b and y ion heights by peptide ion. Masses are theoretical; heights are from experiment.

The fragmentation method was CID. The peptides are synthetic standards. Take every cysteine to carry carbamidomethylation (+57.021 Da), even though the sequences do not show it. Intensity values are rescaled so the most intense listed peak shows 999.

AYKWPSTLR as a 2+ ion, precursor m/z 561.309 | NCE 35
175.119  9 y1;
235.108  15 b2;
275.145  4 b4++;
287.171  5 y5++;
288.203  4 y2;
323.671  1 b5++;
363.203  109 b3;
367.187  3 b6++;
380.211  10 y6++;
389.251  8 y3;
444.259  289 y7++;
474.253  9 b8++;
476.283  30 y4;
525.790  39 y8++;
549.282  472 b4;
573.336  999 y5;
646.335  13 b5;
733.367  4 b6;
759.415  760 y6;
834.414  4 b7;
887.510  75 y7;
947.499  9 b8;
1050.573  1 y8

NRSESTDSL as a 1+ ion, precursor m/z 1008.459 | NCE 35
334.161  3 y3;
358.183  6 b3;
435.209  3 y4;
487.226  64 b4;
522.241  7 y5;
574.258  4 b5;
651.283  4 y6;
675.306  17 b6;
738.315  13 y7;
790.333  999 b7;
877.365  39 b8;
894.416  6 y8

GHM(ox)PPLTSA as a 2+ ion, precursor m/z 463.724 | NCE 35
177.087  218 y2;
195.088  24 b2;
220.092  6 b4++;
278.135  156 y3;
325.160  14 b6++;
342.123  61 b3;
375.684  120 b7++;
419.200  999 b8++;
435.213  23 y8++;
439.176  28 b4;
488.271  80 y5;
585.324  40 y6;
649.313  313 b6;
732.360  113 y7;
750.360  497 b7;
837.392  47 b8